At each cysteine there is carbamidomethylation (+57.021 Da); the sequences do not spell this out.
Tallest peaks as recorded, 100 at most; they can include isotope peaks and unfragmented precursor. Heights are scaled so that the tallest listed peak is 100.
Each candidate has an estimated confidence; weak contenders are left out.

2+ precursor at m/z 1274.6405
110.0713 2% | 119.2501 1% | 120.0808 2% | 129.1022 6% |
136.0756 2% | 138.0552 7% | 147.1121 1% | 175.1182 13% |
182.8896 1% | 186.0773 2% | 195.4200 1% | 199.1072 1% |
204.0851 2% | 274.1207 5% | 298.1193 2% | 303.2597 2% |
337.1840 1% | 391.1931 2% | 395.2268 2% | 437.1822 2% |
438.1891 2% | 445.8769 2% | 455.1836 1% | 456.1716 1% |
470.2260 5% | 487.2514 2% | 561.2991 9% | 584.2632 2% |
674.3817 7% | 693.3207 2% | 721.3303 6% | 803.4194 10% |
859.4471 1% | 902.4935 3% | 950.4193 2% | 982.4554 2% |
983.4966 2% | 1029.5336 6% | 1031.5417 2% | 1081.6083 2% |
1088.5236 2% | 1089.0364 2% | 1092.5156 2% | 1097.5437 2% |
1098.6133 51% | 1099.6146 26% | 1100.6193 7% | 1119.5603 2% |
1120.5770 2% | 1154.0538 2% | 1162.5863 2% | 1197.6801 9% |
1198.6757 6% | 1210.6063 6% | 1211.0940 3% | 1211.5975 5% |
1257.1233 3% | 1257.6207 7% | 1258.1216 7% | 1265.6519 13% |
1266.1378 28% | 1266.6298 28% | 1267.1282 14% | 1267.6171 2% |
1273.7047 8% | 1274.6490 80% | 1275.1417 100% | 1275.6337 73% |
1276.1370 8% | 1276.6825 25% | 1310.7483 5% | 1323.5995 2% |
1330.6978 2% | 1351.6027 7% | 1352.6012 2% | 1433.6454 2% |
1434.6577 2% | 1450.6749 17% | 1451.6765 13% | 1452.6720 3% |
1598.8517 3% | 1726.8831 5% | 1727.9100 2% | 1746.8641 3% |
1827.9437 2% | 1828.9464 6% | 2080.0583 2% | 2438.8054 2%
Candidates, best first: {"KPEDNHTQCQLVPVVEIGISER": "99%"}
PTMs: only the fixed ones
Error: -3.4 ppm
Bonds covered: 16 of 21
Protein: Inner centromere protein (INCENP, Q9NQS7)
Taxon: Homo sapiens
Order taken from the database: P2-E3, C9-Q10, P13-V14, G18-I19, S20-E21
Fragment assignments: p 2+ M+1 = 1275.1417, p 2+ = 1274.6490, p 2+ M+2 = 1275.6337, y10 = 1098.6133, p-NH3 2+ = 1266.1378, p-NH3 2+ M+1 = 1266.6298, y10 M+1 = 1099.6146, b12 = 1450.6749, p-NH3 2+ M+2 = 1267.1282, y1 = 175.1182, p-H2O 2+ = 1265.6519, b12 M+1 = 1451.6765, y7 = 803.4194, y11 = 1197.6801, y5 = 561.2991, p 2+ M+3 = 1276.1370, b11 = 1351.6027, y10 M+2 = 1100.6193, y6 = 674.3817, y21 2+ = 1210.6063, b6 = 721.3303, y11 M+1 = 1198.6757, b4 = 470.2260, y15 = 1726.8831, y12 = 1310.7483, y14 = 1598.8517, y8 = 902.4935, b12 M+2 = 1452.6720, b12-NH3 = 1433.6454, b8 = 950.4193, b11 M+1 = 1352.6012, a11 = 1323.5995, y16 = 1827.9437, y3 = 391.1931, y19 2+ = 1097.5437, b5 = 584.2632, imm(H) = 110.0713, b12-NH3 M+1 = 1434.6577, y19-H2O 2+ = 1088.5236, y4-NH3 = 487.2514, b3-H2O = 337.1840, int. PEDN = 456.1716

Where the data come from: The material is from Homo sapiens. The spectra were recorded with HCD fragmentation.